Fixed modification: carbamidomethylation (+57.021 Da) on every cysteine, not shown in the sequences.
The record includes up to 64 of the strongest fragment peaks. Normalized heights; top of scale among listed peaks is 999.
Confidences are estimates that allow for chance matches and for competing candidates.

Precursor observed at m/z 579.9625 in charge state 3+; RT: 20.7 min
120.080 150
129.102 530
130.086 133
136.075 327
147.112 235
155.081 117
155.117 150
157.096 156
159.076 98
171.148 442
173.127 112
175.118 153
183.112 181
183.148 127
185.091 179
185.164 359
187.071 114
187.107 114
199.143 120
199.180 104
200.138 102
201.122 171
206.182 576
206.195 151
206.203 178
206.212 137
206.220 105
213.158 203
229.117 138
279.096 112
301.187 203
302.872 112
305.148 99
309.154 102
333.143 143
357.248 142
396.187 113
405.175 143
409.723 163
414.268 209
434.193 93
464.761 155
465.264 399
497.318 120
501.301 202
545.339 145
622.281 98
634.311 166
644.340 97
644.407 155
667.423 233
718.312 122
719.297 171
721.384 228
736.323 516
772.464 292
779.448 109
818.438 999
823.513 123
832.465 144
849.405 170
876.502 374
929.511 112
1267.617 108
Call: SPPNPENIAPGYSGPLK [0.99]
PTMs: none | Elemental formula: C78H120N20O25 | Calculated monoisotopic mass: 1736.8733 Da | Backbone bonds with an ion: 11 of 16 | From protein: Myozenin-2 (Myoz2, Q9JJW5) | Location: 116-132 | Stretches of unproven order: S1-P2, P3-N4, P5-E6, G11-Y12, P15-L16
Ion assignments: y1-H2O (129.10), y1-NH3 (130.09), imm. Y (136.08), y1 (147.11), a2 (157.10), b2 (185.09), internal PPN (309.15), y3 (357.25), b4 (396.19), internal PGYS (405.18), y8++ (409.72), y4 (414.27), y5 (501.30), b6 (622.28), b7-H2O (718.31), b7-NH3 (719.30), y7 (721.38), b7 (736.32), y8 (818.44), b8 (849.41)

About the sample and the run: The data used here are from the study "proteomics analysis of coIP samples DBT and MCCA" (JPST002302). The biological material was derived from Mus musculus. Heart lysates in RIPA buffer immunoprecipitated with anti-DBT, anti-MCCA or IgG on protein G beads; tryptic peptides analysed label-free by nanoLC C18 on Q Exactive HF, positive ESI, data-dependent acquisition. Sample details: treatment: anti-DBT antibody pull-down. Digestion: trypsin. Fragmentation type: HCD.